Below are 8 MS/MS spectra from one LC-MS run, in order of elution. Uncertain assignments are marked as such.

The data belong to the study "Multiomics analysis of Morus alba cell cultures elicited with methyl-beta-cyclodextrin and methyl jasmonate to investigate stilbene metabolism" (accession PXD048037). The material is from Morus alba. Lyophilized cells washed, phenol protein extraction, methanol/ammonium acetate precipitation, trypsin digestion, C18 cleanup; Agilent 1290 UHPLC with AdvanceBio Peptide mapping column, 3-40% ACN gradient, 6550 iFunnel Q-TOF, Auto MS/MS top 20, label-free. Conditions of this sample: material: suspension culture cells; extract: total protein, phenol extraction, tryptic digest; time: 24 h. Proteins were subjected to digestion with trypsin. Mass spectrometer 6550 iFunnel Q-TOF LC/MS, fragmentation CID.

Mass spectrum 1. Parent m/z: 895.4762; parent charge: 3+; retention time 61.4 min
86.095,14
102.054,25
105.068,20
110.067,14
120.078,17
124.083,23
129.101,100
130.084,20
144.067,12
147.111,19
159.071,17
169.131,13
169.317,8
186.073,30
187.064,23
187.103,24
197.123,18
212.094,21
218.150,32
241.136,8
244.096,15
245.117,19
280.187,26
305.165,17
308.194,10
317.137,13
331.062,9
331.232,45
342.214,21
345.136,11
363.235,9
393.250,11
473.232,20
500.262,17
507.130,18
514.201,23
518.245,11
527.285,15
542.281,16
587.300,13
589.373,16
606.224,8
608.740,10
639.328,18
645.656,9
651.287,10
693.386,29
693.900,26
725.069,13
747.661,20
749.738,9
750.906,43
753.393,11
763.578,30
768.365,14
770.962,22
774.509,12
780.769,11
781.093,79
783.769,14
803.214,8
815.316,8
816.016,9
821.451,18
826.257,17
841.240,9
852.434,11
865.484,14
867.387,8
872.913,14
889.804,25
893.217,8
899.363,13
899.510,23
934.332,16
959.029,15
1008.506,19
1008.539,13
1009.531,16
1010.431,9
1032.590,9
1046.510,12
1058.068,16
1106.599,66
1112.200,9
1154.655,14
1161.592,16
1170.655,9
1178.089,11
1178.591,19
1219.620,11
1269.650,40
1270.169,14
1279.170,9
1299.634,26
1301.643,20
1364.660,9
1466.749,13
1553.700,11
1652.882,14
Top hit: TGGEKPVTISVDDGIRPNTTLSDLAK, 0.90
Molecular formula: C114H194N32O42
Calculated mass: 2683.4028 Da
Error: +1.5 ppm
From protein: acetyl-CoA C-acyltransferase (L484_017921, W9RJR4)
Explained peaks: imm(L/I) 86.095 | imm(E) 102.054 | y1-H2O 129.101 | y1-NH3 130.084 | y1 147.111 | y2 218.150 | y3 331.232 | b4 345.136 | b5 473.232 | y13 2+ 693.386 | y14 2+ 750.906 | b8-NH3 753.393 | b9-H2O 865.484 | p-NH3 3+ 889.804 | y19 2+ 1008.539 | y20 2+ 1058.068 | y21 2+ 1106.599 | y22 2+ 1170.655 | b25 2+ 1269.650 | b13 1299.634

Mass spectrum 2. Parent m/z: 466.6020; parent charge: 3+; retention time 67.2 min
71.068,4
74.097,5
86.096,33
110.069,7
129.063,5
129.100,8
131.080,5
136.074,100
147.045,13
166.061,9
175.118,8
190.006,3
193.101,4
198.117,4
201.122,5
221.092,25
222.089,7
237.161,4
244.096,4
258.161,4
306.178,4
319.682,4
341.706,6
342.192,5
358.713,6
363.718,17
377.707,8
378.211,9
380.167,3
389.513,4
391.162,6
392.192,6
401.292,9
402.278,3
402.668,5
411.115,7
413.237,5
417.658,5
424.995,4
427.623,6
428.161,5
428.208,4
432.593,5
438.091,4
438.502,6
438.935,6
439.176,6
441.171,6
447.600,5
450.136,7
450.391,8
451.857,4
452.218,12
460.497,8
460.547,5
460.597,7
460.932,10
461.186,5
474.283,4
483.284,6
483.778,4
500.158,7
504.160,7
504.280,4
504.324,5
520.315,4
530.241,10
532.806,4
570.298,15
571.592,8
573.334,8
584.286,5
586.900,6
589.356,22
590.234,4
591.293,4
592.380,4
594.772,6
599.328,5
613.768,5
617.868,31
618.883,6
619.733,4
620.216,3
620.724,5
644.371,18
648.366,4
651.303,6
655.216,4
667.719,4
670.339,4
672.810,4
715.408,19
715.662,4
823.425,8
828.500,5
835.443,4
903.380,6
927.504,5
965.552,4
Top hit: YGLVHIAAGDLLR, 0.99
Molecular formula: C64H104N18O17
Calculated mass: 1396.7827 Da
Error: +1.1 ppm
From protein: adenylate kinase (L484_001079, W9SPM1)
Explained peaks: imm(L/I) 86.096 | imm(H) 110.069 | imm(Y) 136.074 | y1 175.118 | a2 193.101 | b2 221.092 | a3 306.178 | b6 2+ 342.192 | y3 401.292 | b8 2+ 413.237 | p-H2O 3+ 460.597 | p-NH3 3+ 460.932 | y9-H2O 2+ 474.283 | y9 2+ 483.284 | y10 2+ 532.806 | b5 570.298 | y5 573.334 | y11 2+ 589.356 | y12 2+ 617.868 | y6 644.371 | y7 715.408 | y8 828.500 | y9 965.552

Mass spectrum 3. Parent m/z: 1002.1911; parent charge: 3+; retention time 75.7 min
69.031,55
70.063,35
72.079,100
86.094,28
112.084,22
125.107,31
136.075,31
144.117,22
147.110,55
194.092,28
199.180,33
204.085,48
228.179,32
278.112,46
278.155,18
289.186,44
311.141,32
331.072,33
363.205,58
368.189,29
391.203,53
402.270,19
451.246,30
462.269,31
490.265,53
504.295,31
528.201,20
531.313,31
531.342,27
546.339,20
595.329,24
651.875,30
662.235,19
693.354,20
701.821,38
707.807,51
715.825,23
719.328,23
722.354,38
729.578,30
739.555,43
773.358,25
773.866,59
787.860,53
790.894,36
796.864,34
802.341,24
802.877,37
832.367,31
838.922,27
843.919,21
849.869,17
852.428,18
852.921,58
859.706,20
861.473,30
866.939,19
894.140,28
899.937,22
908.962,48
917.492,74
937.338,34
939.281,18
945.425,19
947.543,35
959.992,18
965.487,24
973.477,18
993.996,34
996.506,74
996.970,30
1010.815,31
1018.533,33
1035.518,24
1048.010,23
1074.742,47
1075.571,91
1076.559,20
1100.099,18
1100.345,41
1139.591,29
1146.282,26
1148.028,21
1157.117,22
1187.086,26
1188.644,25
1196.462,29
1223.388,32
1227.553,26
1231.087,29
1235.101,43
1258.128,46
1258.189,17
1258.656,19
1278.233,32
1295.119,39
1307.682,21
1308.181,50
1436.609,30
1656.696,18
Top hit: GGYIVSDNSSGNKPDVILIGTGSELEIAAK, 0.90
Molecular formula: C130H214N34O47
Calculated mass: 3003.5401 Da
Error: +3.8 ppm
From protein: transketolase (L484_025582, W9RGS5)
Explained peaks: imm(P) 70.063 | imm(V) 72.079 | imm(L/I) 86.094 | imm(Y) 136.075 | y1 147.110 | b3 278.112 | y3 289.186 | a4 363.205 | b4 391.203 | y4 402.270 | a5 462.269 | b5 490.265 | y5 531.313 | b17-NH3 2+ 843.919 | b17 2+ 852.428 | b18-H2O 2+ 899.937 | b18 2+ 908.962 | y9 917.492 | b19 2+ 965.487 | b20 2+ 993.996 | p-NH3 3+ 996.506 | y10 1018.533 | b21-H2O 2+ 1035.518 | y11 1075.571 | y22 2+ 1100.099 | y23 2+ 1157.117 | y12 1188.644 | y25 2+ 1258.128 | y26 2+ 1307.682 | y26 2+ M+1 1308.181

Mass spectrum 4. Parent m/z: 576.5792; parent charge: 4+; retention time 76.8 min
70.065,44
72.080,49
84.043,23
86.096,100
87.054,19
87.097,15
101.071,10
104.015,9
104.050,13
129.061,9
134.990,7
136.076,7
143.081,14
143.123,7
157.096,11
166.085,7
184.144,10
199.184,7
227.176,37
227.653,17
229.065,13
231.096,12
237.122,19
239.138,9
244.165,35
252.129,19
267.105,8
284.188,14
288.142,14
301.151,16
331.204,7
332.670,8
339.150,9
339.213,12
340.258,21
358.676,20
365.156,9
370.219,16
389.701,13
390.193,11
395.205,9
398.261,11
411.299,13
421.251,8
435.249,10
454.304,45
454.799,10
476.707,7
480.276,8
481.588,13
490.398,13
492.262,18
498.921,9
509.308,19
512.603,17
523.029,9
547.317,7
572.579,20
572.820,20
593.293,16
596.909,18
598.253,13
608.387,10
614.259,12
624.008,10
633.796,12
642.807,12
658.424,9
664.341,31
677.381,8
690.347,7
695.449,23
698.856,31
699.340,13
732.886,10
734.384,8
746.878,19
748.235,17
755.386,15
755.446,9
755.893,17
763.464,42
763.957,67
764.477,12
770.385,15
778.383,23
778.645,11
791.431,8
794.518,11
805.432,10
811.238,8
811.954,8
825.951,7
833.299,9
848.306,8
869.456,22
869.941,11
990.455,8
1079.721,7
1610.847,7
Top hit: VHELNANPDVHGILVQLPLPK, 0.90
Molecular formula: C105H171N29O29
Calculated mass: 2302.2798 Da
Error: +3.4 ppm
From protein: Bifunctional protein FolD (L484_009083, W9R8B6)
Explained peaks: imm(P) 70.065 | imm(V) 72.080 | imm(E-H2O) 84.043 | imm(L/I) 86.096 | imm(N) 87.054 | imm(Q) 101.071 | y4 2+ 227.653 | y2 244.165 | b6 2+ 332.670 | b7 2+ 389.701 | y4 454.304 | y14 3+ 509.308 | y15 3+ 547.317 | b5 593.293 | b12-NH3 2+ 633.796 | b6 664.341 | b13-NH3 2+ 690.347 | y6 695.449 | b13 2+ 698.856 | b14-NH3 2+ 746.878 | b14 2+ 755.386 | b14 2+ M+1 755.893 | y14 2+ 763.464 | b7 778.383 | y7 794.518 | y15-NH3 2+ 811.954 | b9 990.455

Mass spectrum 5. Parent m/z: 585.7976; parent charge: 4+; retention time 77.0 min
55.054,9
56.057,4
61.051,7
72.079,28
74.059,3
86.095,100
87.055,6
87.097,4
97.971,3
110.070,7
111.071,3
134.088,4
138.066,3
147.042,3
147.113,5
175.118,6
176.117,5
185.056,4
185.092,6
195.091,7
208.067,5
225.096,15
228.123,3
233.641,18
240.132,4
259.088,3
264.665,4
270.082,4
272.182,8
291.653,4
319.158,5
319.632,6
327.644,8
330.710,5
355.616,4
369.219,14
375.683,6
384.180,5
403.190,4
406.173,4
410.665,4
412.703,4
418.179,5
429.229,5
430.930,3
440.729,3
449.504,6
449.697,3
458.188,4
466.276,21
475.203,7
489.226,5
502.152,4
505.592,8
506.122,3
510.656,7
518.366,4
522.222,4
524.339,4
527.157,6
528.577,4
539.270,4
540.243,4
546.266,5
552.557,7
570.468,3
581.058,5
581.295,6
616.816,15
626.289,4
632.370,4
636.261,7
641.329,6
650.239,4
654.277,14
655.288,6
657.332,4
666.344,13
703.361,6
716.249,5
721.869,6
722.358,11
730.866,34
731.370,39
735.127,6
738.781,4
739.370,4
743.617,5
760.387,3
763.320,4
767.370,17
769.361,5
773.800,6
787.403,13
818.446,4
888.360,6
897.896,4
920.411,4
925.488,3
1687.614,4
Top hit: SHTVDNLIEVGYHGWSGLSLR, 0.99
Molecular formula: C104H158N30O32
Calculated mass: 2339.1658 Da
Error: -1.9 ppm
From protein: Acid phosphatase 1 (L484_015858, W9QWY6)
Explained peaks: imm(V) 72.079 | imm(T) 74.059 | imm(L/I) 86.095 | imm(N) 87.055 | imm(L/I) M+1 87.097 | imm(H) 110.070 | y1 175.118 | b2 225.096 | y5-NH3 2+ 264.665 | b6 2+ 327.644 | y8-H2O 2+ 429.229 | b8 2+ 440.729 | b5-H2O 522.222 | b5 540.243 | b10-NH3 2+ 546.266 | p-H2O 4+ 581.295 | y11 2+ 616.816 | a6 626.289 | y6 632.370 | b6-H2O 636.261 | b6 654.277 | y12-H2O 2+ 657.332 | y12 2+ 666.344 | y13-H2O 2+ 721.869 | y13-NH3 2+ 722.358 | y13 2+ 730.866 | y13 2+ M+1 731.370 | a7 739.370 | b7 767.370 | y14 2+ 787.403 | y7 818.446

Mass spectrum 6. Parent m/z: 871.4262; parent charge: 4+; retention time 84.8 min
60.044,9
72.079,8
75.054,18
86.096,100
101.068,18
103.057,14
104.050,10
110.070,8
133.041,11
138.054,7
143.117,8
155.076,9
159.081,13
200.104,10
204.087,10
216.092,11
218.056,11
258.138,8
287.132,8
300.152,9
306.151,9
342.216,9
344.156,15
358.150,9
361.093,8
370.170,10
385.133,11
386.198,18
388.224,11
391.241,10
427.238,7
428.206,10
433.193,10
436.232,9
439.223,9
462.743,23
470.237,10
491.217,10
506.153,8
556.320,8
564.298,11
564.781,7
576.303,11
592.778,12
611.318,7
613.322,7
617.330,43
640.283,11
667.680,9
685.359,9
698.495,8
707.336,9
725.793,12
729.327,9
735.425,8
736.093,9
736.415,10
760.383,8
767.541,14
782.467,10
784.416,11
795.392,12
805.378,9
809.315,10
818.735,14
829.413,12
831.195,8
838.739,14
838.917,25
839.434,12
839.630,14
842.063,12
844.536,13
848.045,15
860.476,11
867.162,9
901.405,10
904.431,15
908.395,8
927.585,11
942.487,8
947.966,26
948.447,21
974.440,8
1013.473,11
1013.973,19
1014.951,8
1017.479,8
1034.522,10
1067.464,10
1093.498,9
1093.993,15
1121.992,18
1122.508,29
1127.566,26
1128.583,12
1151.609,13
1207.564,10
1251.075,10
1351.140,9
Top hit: LGSQGLEVSAQGLGC(cam)MGM(ox)SAFYGPPKPEPEMIK, 0.75; LGSQGLEVSAQGLGC(cam)M(ox)GMSAFYGPPKPEPEMIK, 0.10
The site of the modification is ambiguous.
From protein: NADP-dependent oxidoreductase domain-containing protein (L484_021750, W9RWG0)
Explained peaks for the first candidate: imm(S) 60.044 | imm(V) 72.079 | imm(L/I) 86.096 | imm(M) 104.050 | imm(C(cam)) 133.041 | a2 143.117 | int SAQ 287.132 | int GLE 300.152 | int SAQG 344.156 | b4 386.198 | y3 391.241 | b6 556.320 | y15 3+ 564.298 | y5 617.330 | b7 685.359 | y19 3+ 729.327 | b8 784.416 | p-NH3 4+ 867.162 | b10 942.487 | y17 2+ 947.966 | y18 2+ 1013.473 | y18 2+ M+1 1013.973 | y19 2+ 1093.498 | y19 2+ M+1 1093.993 | y20 2+ 1121.992 | b12 1127.566

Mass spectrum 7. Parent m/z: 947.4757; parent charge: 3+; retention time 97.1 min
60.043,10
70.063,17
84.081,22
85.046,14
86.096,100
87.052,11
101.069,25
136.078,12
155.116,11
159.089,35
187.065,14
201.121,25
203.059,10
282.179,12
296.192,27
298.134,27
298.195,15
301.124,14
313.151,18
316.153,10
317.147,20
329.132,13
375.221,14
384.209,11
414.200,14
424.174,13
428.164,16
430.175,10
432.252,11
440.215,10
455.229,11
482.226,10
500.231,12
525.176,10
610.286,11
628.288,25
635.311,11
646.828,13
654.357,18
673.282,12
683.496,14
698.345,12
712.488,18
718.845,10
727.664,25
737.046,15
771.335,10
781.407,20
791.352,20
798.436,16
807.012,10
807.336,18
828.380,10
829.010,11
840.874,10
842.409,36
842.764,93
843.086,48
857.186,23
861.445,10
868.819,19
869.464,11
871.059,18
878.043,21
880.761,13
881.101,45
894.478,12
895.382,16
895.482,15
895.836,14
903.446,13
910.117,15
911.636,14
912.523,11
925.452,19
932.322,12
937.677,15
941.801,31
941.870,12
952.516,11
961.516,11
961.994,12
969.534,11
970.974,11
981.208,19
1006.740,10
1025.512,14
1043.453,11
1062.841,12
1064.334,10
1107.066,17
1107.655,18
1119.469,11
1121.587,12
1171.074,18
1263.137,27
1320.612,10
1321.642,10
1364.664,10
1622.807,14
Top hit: LSDPSQYQSIVDAEWNIIYDKLDK, 0.99
Molecular formula: C128H194N30O43
Calculated mass: 2839.3916 Da
Error: +4.8 ppm
From protein: T-complex protein 1 subunit eta (L484_018697, W9S7B2)
Explained peaks: imm(S) 60.043 | imm(P) 70.063 | imm(K-NH3) 84.081 | imm(L/I) 86.096 | imm(Y) 136.078 | imm(W) 159.089 | b2 201.121 | int PSQ 313.151 | b3 316.153 | y3 375.221 | b5-H2O 482.226 | b5 500.231 | b6-H2O 610.286 | b6 628.288 | y10 2+ 654.357 | y6 781.407 | b7 791.352 | y14 2+ 861.445 | y22 3+ 880.761 | y7 894.478 | p-NH3 3+ 941.801 | y16 2+ 961.516 | y17 2+ 1025.512 | y18 2+ 1107.066 | y19 2+ 1171.074 | y21 2+ 1263.137 | y13 1622.807

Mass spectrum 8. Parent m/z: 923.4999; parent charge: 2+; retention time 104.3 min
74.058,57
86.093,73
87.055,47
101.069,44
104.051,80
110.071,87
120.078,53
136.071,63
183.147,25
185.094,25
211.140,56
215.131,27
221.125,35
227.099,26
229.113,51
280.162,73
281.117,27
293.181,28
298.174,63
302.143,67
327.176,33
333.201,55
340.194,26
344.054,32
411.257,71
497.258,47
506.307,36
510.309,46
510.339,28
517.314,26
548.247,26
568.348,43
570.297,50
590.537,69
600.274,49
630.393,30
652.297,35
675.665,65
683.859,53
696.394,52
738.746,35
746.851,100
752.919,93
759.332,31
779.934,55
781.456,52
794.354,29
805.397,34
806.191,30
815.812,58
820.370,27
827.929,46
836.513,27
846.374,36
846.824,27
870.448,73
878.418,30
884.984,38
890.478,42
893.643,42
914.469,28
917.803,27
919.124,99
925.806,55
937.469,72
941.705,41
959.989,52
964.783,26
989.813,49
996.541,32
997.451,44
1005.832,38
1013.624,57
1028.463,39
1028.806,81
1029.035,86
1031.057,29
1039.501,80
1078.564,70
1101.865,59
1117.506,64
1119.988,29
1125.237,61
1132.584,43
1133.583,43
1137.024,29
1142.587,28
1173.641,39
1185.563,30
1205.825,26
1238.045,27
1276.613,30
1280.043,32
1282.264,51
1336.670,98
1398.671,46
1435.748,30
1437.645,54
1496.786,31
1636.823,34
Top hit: LPSIVGFGNAMELALTGR, 0.90
Molecular formula: C82H136N22O24S
Calculated mass: 1844.9819 Da
Error: +1.8 ppm
From protein: Delta(3,5)-Delta(2,4)-dienoyl-CoA isomerase (L484_017491, W9QLC1)
Explained peaks: imm(N) 87.055 | imm(M) 104.051 | imm(F) 120.078 | a2 183.147 | b2 211.140 | b3-H2O 280.162 | b3 298.174 | b4 411.257 | y5 517.314 | y6 630.393 | b7-H2O 696.394 | y8 890.478 | y11 1132.584 | y11 M+1 1133.583 | y13 1336.670 | y14 1435.748 | b15-NH3 1496.786